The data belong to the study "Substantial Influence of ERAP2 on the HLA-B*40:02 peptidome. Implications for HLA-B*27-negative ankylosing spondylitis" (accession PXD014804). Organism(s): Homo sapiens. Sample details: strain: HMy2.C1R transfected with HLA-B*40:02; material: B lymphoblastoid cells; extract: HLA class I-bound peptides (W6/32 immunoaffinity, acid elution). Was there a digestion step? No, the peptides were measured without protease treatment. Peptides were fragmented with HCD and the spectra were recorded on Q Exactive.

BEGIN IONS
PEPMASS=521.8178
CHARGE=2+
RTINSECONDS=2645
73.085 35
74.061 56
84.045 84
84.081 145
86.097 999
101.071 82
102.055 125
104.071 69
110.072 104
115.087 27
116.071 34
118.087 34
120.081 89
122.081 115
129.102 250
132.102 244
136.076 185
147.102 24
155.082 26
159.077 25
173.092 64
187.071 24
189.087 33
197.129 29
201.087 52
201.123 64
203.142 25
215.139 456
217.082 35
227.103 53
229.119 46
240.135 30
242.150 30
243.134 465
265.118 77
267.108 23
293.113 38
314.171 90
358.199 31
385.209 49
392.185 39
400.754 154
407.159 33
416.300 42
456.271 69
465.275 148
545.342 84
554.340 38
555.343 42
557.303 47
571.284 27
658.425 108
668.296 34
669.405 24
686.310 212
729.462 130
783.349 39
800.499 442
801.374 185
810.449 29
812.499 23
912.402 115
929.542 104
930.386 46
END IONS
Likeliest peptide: IEAAIERKI - 0.99
Mods: none; Elemental formula: C46H83N13O14; Monoisotopic mass: 1041.6182 Da; Matched intensity: 61%; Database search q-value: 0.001; Protein's organism: Homo sapiens; Precursor neutral mass: 1041.621 Da
What each peak is: 84.045: immonium E-18; 84.081: immonium K-17; 86.097: immonium L/I; 102.055: immonium E; 132.102: y1; 173.092: EA-28 internal; 201.087: EA internal; 215.139: a2; 243.134: b2; 314.171: b3; 385.209: b4; 400.754: y7^2+; 416.300: y3; 456.271: b8^2+; 465.275: y8^2+; 545.342: y4; 658.425: y5; 729.462: y6; 800.499: y7; 929.542: y8